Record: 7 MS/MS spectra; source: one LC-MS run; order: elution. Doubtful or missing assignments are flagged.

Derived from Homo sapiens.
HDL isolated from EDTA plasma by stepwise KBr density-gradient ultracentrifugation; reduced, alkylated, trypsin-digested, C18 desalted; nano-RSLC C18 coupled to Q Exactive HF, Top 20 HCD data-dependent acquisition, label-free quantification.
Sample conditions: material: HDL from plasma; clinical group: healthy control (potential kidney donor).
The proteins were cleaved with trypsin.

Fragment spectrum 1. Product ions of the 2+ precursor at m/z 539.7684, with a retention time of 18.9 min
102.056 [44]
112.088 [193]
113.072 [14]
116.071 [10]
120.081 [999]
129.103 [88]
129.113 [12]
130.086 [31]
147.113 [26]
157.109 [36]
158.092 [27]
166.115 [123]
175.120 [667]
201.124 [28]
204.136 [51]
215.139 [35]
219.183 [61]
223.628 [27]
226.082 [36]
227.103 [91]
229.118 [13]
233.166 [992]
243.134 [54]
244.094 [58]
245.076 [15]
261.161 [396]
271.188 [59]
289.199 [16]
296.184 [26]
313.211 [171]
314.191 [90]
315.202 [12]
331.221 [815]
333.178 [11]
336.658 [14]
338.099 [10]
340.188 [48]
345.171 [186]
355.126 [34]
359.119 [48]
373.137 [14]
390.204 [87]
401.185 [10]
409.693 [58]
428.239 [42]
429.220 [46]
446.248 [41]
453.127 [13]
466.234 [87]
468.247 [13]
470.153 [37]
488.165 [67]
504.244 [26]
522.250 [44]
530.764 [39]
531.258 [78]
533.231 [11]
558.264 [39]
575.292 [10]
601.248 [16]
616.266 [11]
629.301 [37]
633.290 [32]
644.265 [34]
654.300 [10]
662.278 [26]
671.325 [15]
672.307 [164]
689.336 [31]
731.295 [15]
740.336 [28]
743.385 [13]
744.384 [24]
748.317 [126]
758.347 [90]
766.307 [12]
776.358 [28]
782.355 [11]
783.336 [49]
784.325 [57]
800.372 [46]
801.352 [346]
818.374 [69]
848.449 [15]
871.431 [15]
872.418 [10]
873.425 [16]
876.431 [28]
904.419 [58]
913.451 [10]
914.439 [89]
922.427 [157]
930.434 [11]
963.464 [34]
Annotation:
m/z 120.08: imm. F
m/z 233.17: a2
m/z 331.22: y2
m/z 175.12: y1
m/z 261.16: b2
m/z 801.35: y6-NH3
m/z 112.09: imm. R-NH3
m/z 345.17: y5++
m/z 313.21: y2-H2O
m/z 672.31: y5-NH3
m/z 748.32: b6
m/z 314.19: y2-NH3
m/z 914.44: y7-NH3
m/z 466.23: y7++
m/z 390.20: b3
m/z 531.26: parent-NH3++
m/z 818.37: y6
m/z 488.17: int. ENED
m/z 409.69: y6++
m/z 904.42: b7
m/z 244.09: int. EN
m/z 243.13: int. LE
m/z 359.12: int. NED
m/z 800.37: y6-H2O
m/z 429.22: y3-NH3
m/z 102.06: imm. E
m/z 428.24: y3-H2O
m/z 446.25: y3
m/z 530.76: parent-H2O++
m/z 558.26: y4-NH3
m/z 157.11: y1-H2O
m/z 226.08: int. EN-H2O
m/z 215.14: int. LE-CO
m/z 355.13: int. ENE-H2O
m/z 633.29: b5
m/z 689.34: y5
m/z 158.09: y1-NH3
m/z 504.24: b4
m/z 245.08: int. ED
m/z 671.33: y5-H2O
m/z 731.30: b6-NH3
m/z 373.14: int. ENE
m/z 336.66: y5-NH3++
m/z 129.11: imm. R
m/z 616.27: b5-NH3
m/z 575.29: y4
m/z 913.45: y7-H2O
Peptide matches: {"FLENEDRR": "99%"}
Share of listed intensity explained: 80%
Backbone bonds with an ion: 7 of 7
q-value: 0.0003
Protein: Alpha-1-antitrypsin (SERPINA1, P01009)
Residues: 299-306
Taxon: Homo sapiens

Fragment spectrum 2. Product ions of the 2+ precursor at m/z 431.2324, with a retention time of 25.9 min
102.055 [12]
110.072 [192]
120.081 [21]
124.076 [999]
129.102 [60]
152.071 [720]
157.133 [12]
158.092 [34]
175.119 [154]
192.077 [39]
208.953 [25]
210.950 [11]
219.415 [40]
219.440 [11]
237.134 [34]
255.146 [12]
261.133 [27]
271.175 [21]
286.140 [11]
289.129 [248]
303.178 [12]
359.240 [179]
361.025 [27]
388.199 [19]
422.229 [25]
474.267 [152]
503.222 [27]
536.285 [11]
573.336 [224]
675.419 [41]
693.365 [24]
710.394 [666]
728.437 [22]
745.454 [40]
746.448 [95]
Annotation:
m/z 289.13: b2
m/z 573.34: y5
m/z 175.12: y1
m/z 474.27: y4
m/z 158.09: y1-NH3
m/z 261.13: a2
m/z 422.23: parent-H2O++
m/z 388.20: b3
m/z 102.06: imm. E
Peptide matches: {"KC(cam)VLGER": "35%", "anything else": "65%"}

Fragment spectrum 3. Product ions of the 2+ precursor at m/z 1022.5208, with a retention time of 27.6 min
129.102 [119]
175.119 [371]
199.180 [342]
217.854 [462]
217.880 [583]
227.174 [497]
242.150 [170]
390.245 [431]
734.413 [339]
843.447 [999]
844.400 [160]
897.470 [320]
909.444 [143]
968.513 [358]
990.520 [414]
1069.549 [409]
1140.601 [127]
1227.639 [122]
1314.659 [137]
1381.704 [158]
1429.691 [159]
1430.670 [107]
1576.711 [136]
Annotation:
m/z 227.17: b2
m/z 390.25: y3
m/z 990.52: parent-CH4SO++
m/z 1069.55: y10
m/z 175.12: y1
m/z 968.51: y9
m/z 199.18: a2
m/z 734.41: y7
m/z 897.47: y8
m/z 242.15: int. LQ
m/z 1429.69: y14
m/z 909.44: y17++
m/z 1314.66: y13
m/z 1576.71: y15
m/z 1140.60: y11
m/z 1227.64: y12
Peptide matches: {"LLLQM(ox)DSSATAYGSTVSKR": "99%"}
Share of listed intensity explained: 63%
Backbone bonds with an ion: 12 of 18
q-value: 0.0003
Protein: Apolipoprotein B-100 (APOB, P04114)
Residues: 1146-1164
Taxon: Homo sapiens

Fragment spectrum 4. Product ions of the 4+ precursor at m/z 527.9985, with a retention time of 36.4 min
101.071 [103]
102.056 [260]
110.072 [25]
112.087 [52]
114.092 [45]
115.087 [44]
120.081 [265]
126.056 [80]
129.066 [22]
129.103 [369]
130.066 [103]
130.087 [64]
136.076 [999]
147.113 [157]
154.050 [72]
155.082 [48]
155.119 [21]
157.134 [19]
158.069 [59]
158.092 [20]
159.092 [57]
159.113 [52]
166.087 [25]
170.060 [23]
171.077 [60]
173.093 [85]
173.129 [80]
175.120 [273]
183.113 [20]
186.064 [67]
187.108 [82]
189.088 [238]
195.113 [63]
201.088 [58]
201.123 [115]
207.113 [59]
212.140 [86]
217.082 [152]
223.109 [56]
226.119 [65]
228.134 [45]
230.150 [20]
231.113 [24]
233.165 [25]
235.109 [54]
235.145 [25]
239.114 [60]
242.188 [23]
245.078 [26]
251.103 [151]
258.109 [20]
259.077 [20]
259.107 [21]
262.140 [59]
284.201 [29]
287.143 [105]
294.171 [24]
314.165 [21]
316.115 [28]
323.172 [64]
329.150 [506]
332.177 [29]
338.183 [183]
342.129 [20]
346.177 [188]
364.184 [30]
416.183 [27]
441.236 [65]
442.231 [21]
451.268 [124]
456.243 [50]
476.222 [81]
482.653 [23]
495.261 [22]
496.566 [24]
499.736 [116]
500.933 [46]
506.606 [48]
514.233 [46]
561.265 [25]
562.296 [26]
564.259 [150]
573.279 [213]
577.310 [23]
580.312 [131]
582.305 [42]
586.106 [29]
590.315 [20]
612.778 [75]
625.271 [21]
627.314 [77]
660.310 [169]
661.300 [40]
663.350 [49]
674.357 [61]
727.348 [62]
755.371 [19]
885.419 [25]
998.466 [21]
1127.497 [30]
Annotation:
m/z 329.15: b3
m/z 175.12: y1
m/z 120.08: imm. F
m/z 102.06: a1
m/z 564.26: y8++
m/z 101.07: imm. Q
m/z 173.09: a2
m/z 612.78: y9++
m/z 201.09: b2
m/z 159.09: imm. W
m/z 112.09: imm. R-NH3
m/z 1127.50: y8
m/z 885.42: b7
m/z 158.09: y1-NH3
Peptide matches: {"EAQKWNQPWLEFDMMR": "90%"}
Share of listed intensity explained: 23%
Backbone bonds with an ion: 5 of 15
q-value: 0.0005
Protein: Large ribosomal subunit protein bL19m (MRPL19, P49406)
Residues: 256-271
Taxon: Homo sapiens

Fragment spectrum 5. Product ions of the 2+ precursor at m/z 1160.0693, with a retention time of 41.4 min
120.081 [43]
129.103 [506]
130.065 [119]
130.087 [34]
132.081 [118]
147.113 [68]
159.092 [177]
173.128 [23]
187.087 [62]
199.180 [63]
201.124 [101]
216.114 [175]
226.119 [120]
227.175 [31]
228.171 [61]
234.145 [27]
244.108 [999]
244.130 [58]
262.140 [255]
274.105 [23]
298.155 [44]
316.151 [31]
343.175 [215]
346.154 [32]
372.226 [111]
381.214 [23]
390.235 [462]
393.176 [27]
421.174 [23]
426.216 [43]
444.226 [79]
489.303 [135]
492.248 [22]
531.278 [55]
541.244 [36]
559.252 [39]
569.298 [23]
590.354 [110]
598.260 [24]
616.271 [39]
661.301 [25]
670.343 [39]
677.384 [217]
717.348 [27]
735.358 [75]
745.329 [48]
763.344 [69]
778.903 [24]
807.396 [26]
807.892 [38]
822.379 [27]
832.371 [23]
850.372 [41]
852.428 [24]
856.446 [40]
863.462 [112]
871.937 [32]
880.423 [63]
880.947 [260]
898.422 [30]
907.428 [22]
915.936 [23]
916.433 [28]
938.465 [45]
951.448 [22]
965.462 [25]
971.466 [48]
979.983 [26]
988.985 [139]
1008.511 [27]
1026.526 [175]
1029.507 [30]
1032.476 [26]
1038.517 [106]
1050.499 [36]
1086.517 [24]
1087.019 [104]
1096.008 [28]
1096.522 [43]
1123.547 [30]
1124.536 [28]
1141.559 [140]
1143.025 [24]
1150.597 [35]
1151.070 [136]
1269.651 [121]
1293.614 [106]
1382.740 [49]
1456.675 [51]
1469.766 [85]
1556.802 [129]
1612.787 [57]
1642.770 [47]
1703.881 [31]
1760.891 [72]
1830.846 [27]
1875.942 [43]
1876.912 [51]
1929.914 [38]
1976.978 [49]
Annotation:
m/z 244.11: b2
m/z 129.10: y1-H2O
m/z 390.24: y3
m/z 880.95: y15++
m/z 262.14: y2
m/z 677.38: y6
m/z 343.18: b3
m/z 159.09: imm. W
m/z 1026.53: y8
m/z 216.11: a2
m/z 1141.56: y9
m/z 988.99: y17++
m/z 1151.07: parent-H2O++
m/z 489.30: y4
m/z 1556.80: y13
m/z 1269.65: y10
m/z 863.46: y7
m/z 372.23: y3-H2O
m/z 590.35: y5
m/z 1038.52: y18++
m/z 1293.61: b12
m/z 1087.02: b19++
m/z 201.12: int. VT
m/z 1469.77: y12
m/z 444.23: b4
m/z 1760.89: y15
m/z 763.34: b7
m/z 147.11: y1
m/z 228.17: int. VK
m/z 244.13: y2-H2O
m/z 1456.68: b13
m/z 1382.74: y11
m/z 1976.98: y17
m/z 745.33: b7-H2O
m/z 1642.77: b14
m/z 938.47: y16++
m/z 120.08: imm. F
m/z 426.22: b4-H2O
m/z 1875.94: y16
m/z 850.37: b8
m/z 559.25: b5
m/z 616.27: b6
m/z 1929.91: b17
m/z 1050.50: b10
m/z 541.24: b5-H2O
m/z 130.09: y1-NH3
m/z 871.94: y15-H2O++
m/z 316.15: int. VTD
m/z 1703.88: y14
m/z 1123.55: y9-H2O
m/z 1029.51: b18++
m/z 916.43: b16++ M+1
m/z 1124.54: y9-NH3
m/z 1008.51: y8-H2O
m/z 822.38: a8
m/z 1830.85: b16
m/z 979.98: y17-H2O++
m/z 1032.48: b10-H2O
m/z 965.46: b17++
m/z 852.43: y14++
m/z 598.26: b6-H2O
m/z 778.90: y13++
m/z 832.37: b8-H2O
m/z 421.17: int. TDGF
m/z 915.94: b16++
m/z 274.11: int. TDG
m/z 173.13: int. VT-CO
Peptide matches: {"GWVTDGFSSLKDYWSTVKDK": "99%"}
Share of listed intensity explained: 82%
Backbone bonds with an ion: 18 of 19
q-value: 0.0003
Protein: Apolipoprotein C-III (APOC3, P02656)
Residues: 61-80
Taxon: Homo sapiens

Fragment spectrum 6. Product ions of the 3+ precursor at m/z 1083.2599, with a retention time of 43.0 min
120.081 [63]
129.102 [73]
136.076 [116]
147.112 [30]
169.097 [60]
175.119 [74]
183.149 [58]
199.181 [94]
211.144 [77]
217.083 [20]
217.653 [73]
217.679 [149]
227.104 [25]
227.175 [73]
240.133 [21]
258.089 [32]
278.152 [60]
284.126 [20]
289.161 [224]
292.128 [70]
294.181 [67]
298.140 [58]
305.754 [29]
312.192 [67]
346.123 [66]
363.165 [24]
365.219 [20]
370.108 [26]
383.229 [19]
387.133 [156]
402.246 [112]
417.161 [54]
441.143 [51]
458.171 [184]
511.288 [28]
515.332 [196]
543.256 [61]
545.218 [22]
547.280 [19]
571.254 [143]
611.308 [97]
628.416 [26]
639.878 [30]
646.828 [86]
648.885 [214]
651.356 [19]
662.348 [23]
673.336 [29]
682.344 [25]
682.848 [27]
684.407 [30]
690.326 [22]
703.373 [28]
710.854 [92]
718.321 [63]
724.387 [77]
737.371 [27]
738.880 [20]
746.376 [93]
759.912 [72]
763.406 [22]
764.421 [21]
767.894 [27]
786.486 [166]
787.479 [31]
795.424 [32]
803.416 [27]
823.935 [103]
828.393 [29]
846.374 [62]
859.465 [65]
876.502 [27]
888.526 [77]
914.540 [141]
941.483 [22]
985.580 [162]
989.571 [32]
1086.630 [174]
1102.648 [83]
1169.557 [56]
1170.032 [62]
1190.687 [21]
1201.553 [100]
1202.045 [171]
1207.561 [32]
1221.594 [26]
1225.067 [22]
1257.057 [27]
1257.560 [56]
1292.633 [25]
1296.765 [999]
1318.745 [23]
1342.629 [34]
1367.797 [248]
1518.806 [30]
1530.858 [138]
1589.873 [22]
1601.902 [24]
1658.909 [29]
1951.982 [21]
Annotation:
m/z 1296.77: y12
m/z 1367.80: y13
m/z 289.16: y2
m/z 648.89: y12++
m/z 515.33: y4
m/z 1086.63: y10
m/z 786.49: y7
m/z 985.58: y9
m/z 914.54: y8
m/z 1530.86: y14
m/z 136.08: imm. Y
m/z 402.25: y3
m/z 823.94: b17++
m/z 199.18: a2
m/z 1102.65: b11
m/z 888.53: b9
m/z 724.39: b14++
m/z 211.14: int. LP
m/z 175.12: y1
m/z 227.18: b2
m/z 759.91: b15++
m/z 292.13: int. GAY
m/z 294.18: int. PLT-H2O
m/z 312.19: int. PLT
m/z 346.12: int. SEE
m/z 859.47: b18++
m/z 169.10: int. PA
m/z 183.15: int. LP-CO
m/z 417.16: int. SEEA
m/z 795.42: b16++
m/z 989.57: b10
m/z 684.41: y13++
m/z 639.88: y12-H2O++
m/z 1518.81: b15
m/z 1658.91: y16
m/z 511.29: int. PLTAQ
m/z 628.42: y5
m/z 363.17: int. AGAY
m/z 1601.90: y15
m/z 1318.75: b13
m/z 1589.87: b16
m/z 240.13: int. PAA
m/z 1951.98: b20
m/z 217.08: int. SE
m/z 383.23: int. APLT
Peptide matches: {"LLPAAVHSVTLSEEAAGAYAPLTAQGTILINR": "99%"}
Share of listed intensity explained: 61%
Backbone bonds with an ion: 21 of 31
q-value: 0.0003
Protein: Sonic hedgehog protein (SHH, Q15465)
Residues: 327-358
Taxon: Homo sapiens

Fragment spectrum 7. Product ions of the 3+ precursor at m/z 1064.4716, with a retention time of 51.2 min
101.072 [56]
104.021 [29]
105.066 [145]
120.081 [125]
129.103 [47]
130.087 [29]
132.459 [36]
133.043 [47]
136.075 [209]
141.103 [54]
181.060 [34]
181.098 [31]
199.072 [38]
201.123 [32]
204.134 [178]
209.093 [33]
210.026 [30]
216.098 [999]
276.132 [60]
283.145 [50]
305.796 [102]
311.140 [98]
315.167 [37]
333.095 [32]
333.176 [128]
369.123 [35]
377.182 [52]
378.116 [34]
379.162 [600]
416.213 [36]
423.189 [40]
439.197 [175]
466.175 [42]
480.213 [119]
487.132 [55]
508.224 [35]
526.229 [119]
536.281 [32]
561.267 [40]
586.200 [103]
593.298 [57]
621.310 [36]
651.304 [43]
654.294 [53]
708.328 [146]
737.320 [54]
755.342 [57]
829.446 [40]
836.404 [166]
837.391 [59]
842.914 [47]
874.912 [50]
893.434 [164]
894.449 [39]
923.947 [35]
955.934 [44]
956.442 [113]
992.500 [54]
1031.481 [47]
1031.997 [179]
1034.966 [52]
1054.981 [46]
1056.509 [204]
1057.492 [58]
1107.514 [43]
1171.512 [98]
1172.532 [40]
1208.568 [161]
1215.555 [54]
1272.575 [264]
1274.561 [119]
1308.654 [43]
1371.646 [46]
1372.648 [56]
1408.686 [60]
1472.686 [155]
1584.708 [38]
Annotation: none made
Peptide matches: no peptide assigned